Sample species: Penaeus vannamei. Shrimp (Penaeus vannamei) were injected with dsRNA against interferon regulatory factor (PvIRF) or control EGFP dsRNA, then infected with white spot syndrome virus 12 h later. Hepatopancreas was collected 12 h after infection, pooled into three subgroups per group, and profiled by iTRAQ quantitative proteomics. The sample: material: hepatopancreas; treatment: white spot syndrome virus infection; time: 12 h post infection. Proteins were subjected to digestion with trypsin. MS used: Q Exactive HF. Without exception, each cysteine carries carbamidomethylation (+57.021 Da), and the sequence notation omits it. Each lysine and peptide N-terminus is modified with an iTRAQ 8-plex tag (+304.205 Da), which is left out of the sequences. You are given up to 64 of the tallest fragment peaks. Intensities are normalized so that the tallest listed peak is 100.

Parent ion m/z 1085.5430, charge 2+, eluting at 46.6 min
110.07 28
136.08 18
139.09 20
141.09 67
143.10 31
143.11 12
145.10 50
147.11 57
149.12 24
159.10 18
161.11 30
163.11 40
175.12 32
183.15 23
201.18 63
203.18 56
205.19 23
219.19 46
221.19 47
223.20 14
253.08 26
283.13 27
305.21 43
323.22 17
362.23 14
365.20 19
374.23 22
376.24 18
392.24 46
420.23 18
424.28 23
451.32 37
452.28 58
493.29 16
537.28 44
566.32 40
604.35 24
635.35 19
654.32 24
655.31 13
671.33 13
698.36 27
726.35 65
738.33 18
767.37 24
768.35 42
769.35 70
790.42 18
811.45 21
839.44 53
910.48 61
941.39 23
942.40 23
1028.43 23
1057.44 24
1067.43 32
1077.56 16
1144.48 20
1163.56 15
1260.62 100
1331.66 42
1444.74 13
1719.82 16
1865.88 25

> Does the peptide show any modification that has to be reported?
None.

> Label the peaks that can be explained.
175.12 is y1, 537.28 is y5, 767.37 is y7, 1163.56 is y11, 1260.62 is y12, 1331.66 is y13, 1444.74 is y14, 452.28 is b1, 566.32 is b2, 726.35 is b3, 839.44 is b4, 910.48 is b5, 424.28 is a1, 698.36 is a3

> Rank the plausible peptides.
- FNCIAPGPIETEGAFSR (prob. 99%)

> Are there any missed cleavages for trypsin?
It has none.